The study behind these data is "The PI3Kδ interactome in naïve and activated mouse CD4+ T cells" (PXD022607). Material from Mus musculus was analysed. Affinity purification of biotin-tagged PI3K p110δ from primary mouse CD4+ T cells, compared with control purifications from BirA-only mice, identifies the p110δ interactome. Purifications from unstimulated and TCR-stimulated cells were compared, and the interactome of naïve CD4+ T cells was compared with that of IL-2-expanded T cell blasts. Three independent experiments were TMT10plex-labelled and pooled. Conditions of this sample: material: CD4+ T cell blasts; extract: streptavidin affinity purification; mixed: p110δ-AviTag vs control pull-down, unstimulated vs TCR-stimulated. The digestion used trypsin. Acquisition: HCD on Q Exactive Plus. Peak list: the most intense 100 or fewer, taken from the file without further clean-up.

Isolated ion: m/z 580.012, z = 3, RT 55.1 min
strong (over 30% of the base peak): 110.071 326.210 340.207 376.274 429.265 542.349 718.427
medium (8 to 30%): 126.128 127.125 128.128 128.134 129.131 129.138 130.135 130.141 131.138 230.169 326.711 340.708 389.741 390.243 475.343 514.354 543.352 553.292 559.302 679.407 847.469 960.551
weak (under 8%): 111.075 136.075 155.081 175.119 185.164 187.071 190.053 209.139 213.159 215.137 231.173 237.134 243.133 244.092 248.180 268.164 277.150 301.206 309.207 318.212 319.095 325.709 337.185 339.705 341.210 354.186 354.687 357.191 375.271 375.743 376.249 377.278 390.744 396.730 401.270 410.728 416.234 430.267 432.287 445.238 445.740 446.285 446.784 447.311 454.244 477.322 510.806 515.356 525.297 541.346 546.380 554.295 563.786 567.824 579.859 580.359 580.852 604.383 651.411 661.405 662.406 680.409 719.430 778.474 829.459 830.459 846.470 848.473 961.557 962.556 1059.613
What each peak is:
110.071 → imm H
111.075 → imm H 13C
126.128 → reporter ion
127.125 → reporter ion
128.128 → reporter ion
128.134 → reporter ion
129.131 → reporter ion
129.138 → reporter ion
130.135 → reporter ion
130.141 → reporter ion
131.138 → reporter ion
185.164 → int. VL-28
187.071 → int. EG
209.139 → int. HV-28
213.159 → int. VL
215.137 → int. LE-28
230.169 → whole tag
231.173 → whole tag 13C
237.134 → int. HV
243.133 → int. LE
244.092 → int. EGG
301.206 → b1
340.207 → b4^2
340.708 → b4^2 13C
341.210 → b4^2 13C2
376.274 → y1
377.278 → y1 13C
389.741 → b5^2
390.243 → b5^2 13C
390.744 → b5^2 13C2
401.270 → a2
429.265 → b2
430.267 → b2 13C
446.285 → b6^2
446.784 → b6^2 13C
475.343 → y2
510.806 → b7^2
514.354 → a3
515.356 → a3 13C
542.349 → b3
543.352 → b3 13C
567.824 → b9^2
604.383 → y3
651.411 → a4
661.405 → y4
662.406 → y4 13C
679.407 → b4
680.409 → b4 13C
718.427 → y5
719.430 → y5 13C
778.474 → b5
829.459 → y6-18
830.459 → y6-18 13C
847.469 → y6
848.473 → y6 13C
960.551 → y7
961.557 → y7 13C
962.556 → y7 13C2
1059.613 → y8
Putative peptide: [TMT6plex]-AQIHVLEGGEVK[TMT6plex] - high
Modifications: a TMT 6/10/11-plex tag on the N-terminus and a TMT 6/10/11-plex tag on K12
Calculated monoisotopic mass: 1737.0191 Da
Share of listed intensity explained: 79%
Bond coverage: 11 of 11
Organism: Mus musculus
Precursor neutral mass: 1737.014 Da
Order taken from the database: none